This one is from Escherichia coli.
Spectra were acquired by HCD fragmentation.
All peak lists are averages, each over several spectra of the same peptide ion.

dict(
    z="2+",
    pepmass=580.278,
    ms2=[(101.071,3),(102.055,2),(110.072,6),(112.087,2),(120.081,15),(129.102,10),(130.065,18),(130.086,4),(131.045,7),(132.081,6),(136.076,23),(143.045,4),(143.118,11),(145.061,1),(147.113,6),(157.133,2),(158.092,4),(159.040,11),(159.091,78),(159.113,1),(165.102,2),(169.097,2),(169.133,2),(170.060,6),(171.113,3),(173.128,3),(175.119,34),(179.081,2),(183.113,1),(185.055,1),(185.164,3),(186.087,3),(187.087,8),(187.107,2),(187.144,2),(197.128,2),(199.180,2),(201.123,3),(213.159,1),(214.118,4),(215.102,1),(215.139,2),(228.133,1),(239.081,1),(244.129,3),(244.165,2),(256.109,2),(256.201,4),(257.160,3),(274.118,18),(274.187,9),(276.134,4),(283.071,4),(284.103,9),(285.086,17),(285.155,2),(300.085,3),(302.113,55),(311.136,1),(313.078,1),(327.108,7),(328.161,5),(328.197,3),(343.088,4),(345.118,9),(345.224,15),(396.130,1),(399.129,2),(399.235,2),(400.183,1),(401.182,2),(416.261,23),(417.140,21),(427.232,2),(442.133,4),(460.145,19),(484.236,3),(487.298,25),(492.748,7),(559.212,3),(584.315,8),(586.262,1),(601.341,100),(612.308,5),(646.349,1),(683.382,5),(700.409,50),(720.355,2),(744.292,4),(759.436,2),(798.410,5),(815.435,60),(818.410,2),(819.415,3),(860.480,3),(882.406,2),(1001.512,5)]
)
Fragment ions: 175.119: y1 | 274.187: y2 | 345.224: y3 | 416.261: y4 | 487.298: y5 | 601.341: y6 | 700.409: y7 | 815.435: y8 | 1001.512: y9 | 159.040: b1 | 345.118: b2 | 460.145: b3 | 559.212: b4 | 744.292: b6 | 158.092: y1-17 | 257.160: y2-17 | 328.197: y3-17 | 399.235: y4-17 | 584.315: y6-17 | 683.382: y7-17 | 798.410: y8-17 | 492.748: y9-17^2 | 327.108: b2-18 | 442.133: b3-18 | 131.045: a1 | 143.118: internal AV-28 | 171.113: internal AV | 186.087: internal NA | 187.107: internal DV-28 | 214.118: internal VN | 215.102: internal DV | 274.118: internal WD-28 | 285.155: internal VNA | 302.113: internal WD | 328.161: internal NAAA | 400.183: internal DVNA | 401.182: internal WDV | 112.087: Imm-R-17 | 159.091: Imm-W
Assignment: [+43.0058]-DWDVNAAAVR (very strong, 99%)
Modified residues: carbamylation on the N-terminus
Calculated mass: 1158.5418 Da
Explained intensity: 71%
From protein: Catalase-peroxidase (katG, P13029)
Position in protein: 499-508
Residues the ladder does not order: none